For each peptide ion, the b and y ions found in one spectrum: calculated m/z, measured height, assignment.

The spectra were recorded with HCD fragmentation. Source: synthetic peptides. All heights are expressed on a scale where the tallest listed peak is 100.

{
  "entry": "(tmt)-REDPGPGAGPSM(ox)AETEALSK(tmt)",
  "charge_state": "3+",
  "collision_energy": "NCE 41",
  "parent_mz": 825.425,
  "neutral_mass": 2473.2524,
  "productMz": [193.64, 258.16, 315.67, 364.20, 376.28, 386.27, 392.71, 441.24, 463.31, 469.75, 505.27, 515.31, 533.78, 576.39, 582.30, 625.82, 630.34, 647.43, 699.34, 776.47, 784.42, 799.38, 877.52, 938.49, 1006.56, 1009.53, 1066.55, 1077.60],
  "intensity": [1, 2, 26, 1, 28, 10, 2, 2, 53, 6, 4, 7, 11, 26, 6, 17, 100, 28, 4, 16, 5, 2, 20, 4, 7, 4, 7, 6],
  "label": ["b1 2+", "b2 2+", "b3 2+", "b4 2+", "y1", "b1", "b5 2+", "b6 2+", "y2", "b7 2+", "b8 2+", "b2", "b9 2+", "y3", "b10 2+", "b11 2+", "b3", "y4", "b12 2+", "y5", "b5", "b14 2+", "y6", "b7", "y7", "b8", "b9", "y8"]
}

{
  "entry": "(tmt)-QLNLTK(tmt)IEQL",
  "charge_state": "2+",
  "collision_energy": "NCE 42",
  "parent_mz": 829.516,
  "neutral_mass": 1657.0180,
  "productMz": [132.10, 260.16, 358.23, 471.31, 578.88, 585.36, 635.42, 698.44, 699.94, 763.97, 799.49, 859.55, 960.59, 1073.68, 1156.75, 1187.72, 1300.80],
  "intensity": [2, 2, 100, 36, 39, 78, 13, 40, 18, 5, 30, 12, 12, 3, 1, 7, 4],
  "label": ["y1", "y2", "b1", "b2", "b6 2+", "b3", "b7 2+", "b4", "b8 2+", "b9 2+", "b5", "y5", "y6", "y7", "b6", "y8", "y9"]
}

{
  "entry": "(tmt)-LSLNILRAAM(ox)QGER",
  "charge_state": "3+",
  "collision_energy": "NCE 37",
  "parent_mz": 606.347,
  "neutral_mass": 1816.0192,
  "productMz": [175.12, 304.16, 343.25, 361.18, 430.29, 489.24, 520.34, 543.37, 555.86, 591.38, 636.28, 637.84, 657.41, 664.90, 694.38, 707.31, 728.93, 737.89, 757.44, 770.50, 778.35, 821.96, 883.58],
  "intensity": [90, 3, 18, 11, 19, 18, 33, 26, 9, 27, 3, 2, 100, 12, 3, 7, 6, 7, 11, 52, 12, 19, 12],
  "label": ["y1", "y2", "b1", "y3", "b2", "y4", "b7 2+", "b3", "b8 2+", "b9 2+", "y5", "y11 2+", "b4", "b10 2+", "y12 2+", "y6", "b11 2+", "y13 2+", "b12 2+", "b5", "y7", "b13 2+", "b6"]
}

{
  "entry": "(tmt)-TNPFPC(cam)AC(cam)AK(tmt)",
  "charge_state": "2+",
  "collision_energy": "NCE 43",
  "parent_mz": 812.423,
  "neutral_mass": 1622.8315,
  "productMz": [331.22, 376.28, 445.26, 447.31, 468.24, 542.31, 607.34, 678.38, 689.38, 838.41, 935.46, 946.47, 1017.50, 1082.53, 1179.59],
  "intensity": [57, 45, 100, 28, 6, 29, 27, 20, 22, 12, 52, 2, 1, 4, 6],
  "label": ["b1", "y1", "b2", "y2", "y6 2+", "b3", "y3", "y4", "b4", "y5", "y6", "b6", "b7", "y7", "y8"]
}

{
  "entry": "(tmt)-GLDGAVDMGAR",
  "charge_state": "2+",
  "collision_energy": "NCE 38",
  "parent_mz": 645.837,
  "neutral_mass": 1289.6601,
  "productMz": [175.12, 246.16, 287.19, 303.18, 400.28, 434.22, 515.30, 549.24, 572.32, 643.36, 648.31, 719.35, 742.43, 776.37, 857.46, 891.40, 988.50, 1004.48, 1045.52],
  "intensity": [29, 2, 13, 5, 8, 100, 32, 3, 7, 20, 1, 1, 7, 27, 31, 4, 2, 2, 4],
  "label": ["y1", "y2", "b1", "y3", "b2", "y4", "b3", "y5", "b4", "b5", "y6", "y7", "b6", "y8", "b7", "y9", "b8", "y10", "b9"]
}

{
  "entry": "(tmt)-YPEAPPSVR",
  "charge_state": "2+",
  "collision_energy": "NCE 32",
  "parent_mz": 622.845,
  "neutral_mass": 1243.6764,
  "productMz": [175.12, 274.19, 393.23, 426.73, 458.27, 490.29, 555.32, 619.33, 626.36, 690.37, 755.40, 787.42, 852.46, 971.50, 1070.57],
  "intensity": [22, 2, 72, 4, 2, 1, 14, 22, 30, 36, 3, 2, 100, 5, 6],
  "label": ["y1", "y2", "b1", "y8 2+", "y4", "b2", "y5", "b3", "y6", "b4", "y7", "b5", "y8", "b7", "b8"]
}

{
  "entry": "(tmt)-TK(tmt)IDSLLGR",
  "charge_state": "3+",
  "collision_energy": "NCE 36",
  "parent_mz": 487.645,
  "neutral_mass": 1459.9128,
  "productMz": [175.12, 232.14, 331.22, 344.74, 401.28, 458.31, 458.80, 502.31, 545.34, 558.86, 565.86, 615.40, 643.91, 660.37, 773.45, 1003.62],
  "intensity": [39, 7, 6, 13, 7, 7, 98, 59, 100, 56, 9, 16, 27, 12, 8, 2],
  "label": ["y1", "y2", "b1", "b2 2+", "b3 2+", "y4", "b4 2+", "b5 2+", "y5", "b6 2+", "y8 2+", "b7 2+", "b8 2+", "y6", "y7", "b5"]
}

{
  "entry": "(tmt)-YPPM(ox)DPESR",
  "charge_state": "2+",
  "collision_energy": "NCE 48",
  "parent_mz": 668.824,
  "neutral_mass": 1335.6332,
  "productMz": [175.12, 262.15, 391.19, 393.23, 488.25, 490.29, 603.27],
  "intensity": [20, 55, 2, 34, 100, 4, 3],
  "label": ["y1", "y2", "y3", "b1", "y4", "b2", "y5"]
}

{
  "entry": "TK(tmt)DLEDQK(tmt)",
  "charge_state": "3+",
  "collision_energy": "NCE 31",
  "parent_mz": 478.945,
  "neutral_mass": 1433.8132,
  "productMz": [252.67, 287.67, 310.18, 344.22, 376.28, 408.74, 459.31, 466.25, 504.33, 574.34, 619.36, 667.39, 687.42, 748.40, 816.47, 931.49],
  "intensity": [3, 20, 4, 3, 52, 5, 26, 5, 42, 100, 60, 1, 20, 34, 11, 4],
  "label": ["y2 2+", "b3 2+", "y3 2+", "b4 2+", "y1", "b5 2+", "b2", "b6 2+", "y2", "b3", "y3", "y7 2+", "b4", "y4", "b5", "b6"]
}

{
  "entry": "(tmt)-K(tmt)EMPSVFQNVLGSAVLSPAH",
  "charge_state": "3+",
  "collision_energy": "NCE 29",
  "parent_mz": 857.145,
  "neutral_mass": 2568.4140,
  "productMz": [156.08, 324.17, 411.20, 424.26, 516.30, 524.28, 565.84, 639.37, 703.40, 760.42, 809.96, 838.44, 866.50, 895.01, 938.52, 951.53, 974.04, 1023.58, 1080.12, 1123.63, 1130.66, 1207.68],
  "intensity": [80, 60, 27, 7, 7, 13, 20, 13, 33, 60, 100, 47, 47, 13, 13, 47, 20, 33, 27, 20, 7, 20],
  "label": ["y1", "y3", "y4", "b3 2+", "b5 2+", "y5", "b6 2+", "b7 2+", "b8 2+", "b9 2+", "b10 2+", "y9", "b11 2+", "b12 2+", "b13 2+", "y10", "b14 2+", "b15 2+", "b16 2+", "b17 2+", "b6", "b19 2+"]
}